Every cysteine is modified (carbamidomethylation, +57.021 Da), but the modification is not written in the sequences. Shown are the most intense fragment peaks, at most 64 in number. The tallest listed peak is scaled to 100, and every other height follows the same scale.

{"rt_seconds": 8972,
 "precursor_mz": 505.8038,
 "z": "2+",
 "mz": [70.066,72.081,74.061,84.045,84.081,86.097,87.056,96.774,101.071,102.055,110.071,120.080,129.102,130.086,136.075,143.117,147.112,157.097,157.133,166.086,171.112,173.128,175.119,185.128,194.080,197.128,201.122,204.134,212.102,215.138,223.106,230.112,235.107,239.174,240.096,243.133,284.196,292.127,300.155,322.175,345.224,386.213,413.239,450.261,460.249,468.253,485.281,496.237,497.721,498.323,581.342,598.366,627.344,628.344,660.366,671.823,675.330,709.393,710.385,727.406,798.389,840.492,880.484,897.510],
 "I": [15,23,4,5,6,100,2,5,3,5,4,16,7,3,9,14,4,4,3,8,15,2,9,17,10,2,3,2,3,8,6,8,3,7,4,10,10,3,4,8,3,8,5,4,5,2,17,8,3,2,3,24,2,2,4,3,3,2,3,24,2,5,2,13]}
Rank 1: LGLELVRPN
Posterior probability: 0.99
PTMs: none
Elemental formula: C45H79N13O13
Calculated monoisotopic mass: 1009.5920 Da
Share of listed intensity explained: 63%
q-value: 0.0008
Precursor neutral mass: 1009.593 Da
Cleavage: one end was not made by the enzyme
Order not shown by the fragments: P8-N9
Labelled peaks: {"86.097": "immonium L/I", "727.406": "y6+", "598.366": "y5+", "72.081": "immonium V", "485.281": "y4+", "70.066": "immonium P", "171.112": "b2+", "143.117": "a2+", "897.510": "y8+", "284.196": "b3+", "243.133": "int. LE", "386.213": "y3+", "215.138": "int. LE-CO", "230.112": "y2+", "413.239": "b4+", "102.055": "immonium E", "840.492": "y7+", "84.045": "immonium E-H2O", "300.155": "int. GLE", "710.385": "y6-NH3+", "212.102": "y2-H2O+", "581.342": "y5-NH3+", "468.253": "y4-NH3+", "709.393": "y6-H2O+", "880.484": "y8-NH3+", "87.056": "immonium N"}

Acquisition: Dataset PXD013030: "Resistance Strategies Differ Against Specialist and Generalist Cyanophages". Conditions of this sample: organism: Synechococcus; treatment: cyanophage infection. Protease: trypsin. MS instrument: Q Exactive | fragmentation: HCD.